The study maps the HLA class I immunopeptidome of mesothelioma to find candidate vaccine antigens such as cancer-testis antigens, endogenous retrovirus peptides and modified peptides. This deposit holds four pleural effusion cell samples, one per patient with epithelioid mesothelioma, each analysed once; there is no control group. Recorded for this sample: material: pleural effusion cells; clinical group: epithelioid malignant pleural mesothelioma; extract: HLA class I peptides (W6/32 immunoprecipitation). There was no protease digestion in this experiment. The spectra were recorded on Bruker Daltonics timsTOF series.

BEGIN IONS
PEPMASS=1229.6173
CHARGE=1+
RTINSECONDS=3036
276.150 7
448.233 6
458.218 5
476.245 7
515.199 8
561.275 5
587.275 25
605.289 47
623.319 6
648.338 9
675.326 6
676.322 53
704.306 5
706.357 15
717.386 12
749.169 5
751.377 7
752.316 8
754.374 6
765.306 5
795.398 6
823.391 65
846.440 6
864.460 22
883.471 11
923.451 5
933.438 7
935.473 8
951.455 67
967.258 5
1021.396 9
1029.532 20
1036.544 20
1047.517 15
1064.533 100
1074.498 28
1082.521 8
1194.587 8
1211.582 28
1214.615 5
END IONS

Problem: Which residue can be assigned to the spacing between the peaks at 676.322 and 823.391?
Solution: The gap comes to 147.069. The residue that fits is phenylalanine (F), residue mass 147.068.

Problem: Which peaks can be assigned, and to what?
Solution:
754.374	y6
1029.532	y8
476.245	b4
605.289	b5
676.322	b6
823.391	b7
951.455	b8
1064.533	b9
864.460	y7-18
587.275	b5-18
933.438	b8-18
1047.517	b9-17
648.338	a6
795.398	a7
923.451	a8
1036.544	a9
1211.582	prec-18

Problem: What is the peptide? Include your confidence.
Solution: AEFKEAFQLF
Probability correct: 0.99

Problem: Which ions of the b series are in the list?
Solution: b4, b5, b6, b7, b8 and b9.